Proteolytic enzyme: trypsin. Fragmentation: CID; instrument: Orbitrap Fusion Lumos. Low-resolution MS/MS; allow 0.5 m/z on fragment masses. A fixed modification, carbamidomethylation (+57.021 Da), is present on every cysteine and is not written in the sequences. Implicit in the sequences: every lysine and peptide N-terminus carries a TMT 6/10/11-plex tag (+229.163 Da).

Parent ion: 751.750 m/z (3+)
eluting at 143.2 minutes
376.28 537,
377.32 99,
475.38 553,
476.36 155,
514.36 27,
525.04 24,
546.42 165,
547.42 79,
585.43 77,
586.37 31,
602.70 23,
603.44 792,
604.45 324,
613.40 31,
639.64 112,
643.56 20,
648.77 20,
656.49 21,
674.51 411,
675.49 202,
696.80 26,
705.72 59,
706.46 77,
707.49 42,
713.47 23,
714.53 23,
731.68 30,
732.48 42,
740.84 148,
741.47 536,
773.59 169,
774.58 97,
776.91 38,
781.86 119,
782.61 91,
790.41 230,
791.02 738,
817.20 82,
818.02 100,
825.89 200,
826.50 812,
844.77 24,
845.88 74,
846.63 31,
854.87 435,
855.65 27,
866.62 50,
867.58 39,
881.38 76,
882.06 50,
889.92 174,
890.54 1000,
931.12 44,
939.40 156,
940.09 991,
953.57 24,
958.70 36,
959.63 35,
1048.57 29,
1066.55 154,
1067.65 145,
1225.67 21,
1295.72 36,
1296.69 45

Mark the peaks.
376.28 -> y1, 475.38 -> y2, 546.42 -> y3, 603.44 -> y4, 674.51 -> y5, 773.59 -> y6, 958.70 -> y8, 706.46 -> b4, 953.57 -> b6, 1066.55 -> b7, 1295.72 -> b10, 740.84 -> b12²⁺, 790.41 -> b13²⁺, 825.89 -> b14²⁺, 854.87 -> b15²⁺, 889.92 -> b16²⁺, 656.49 -> y5-H2O, 1048.57 -> b7-H2O, 639.64 -> b10-H2O²⁺, 817.20 -> b14-H2O²⁺, 377.32 -> y1 M+1, 476.36 -> y2 M+1, 547.42 -> y3 M+1, 604.45 -> y4 M+1, 675.49 -> y5 M+1, 707.49 -> b4 M+1

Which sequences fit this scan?
EFTVCSIGTANAVAGAVK (confidence 99%)

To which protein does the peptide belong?
Nuclear pore complex protein Nup160 (NUP160, Q12769), residues 61 to 78.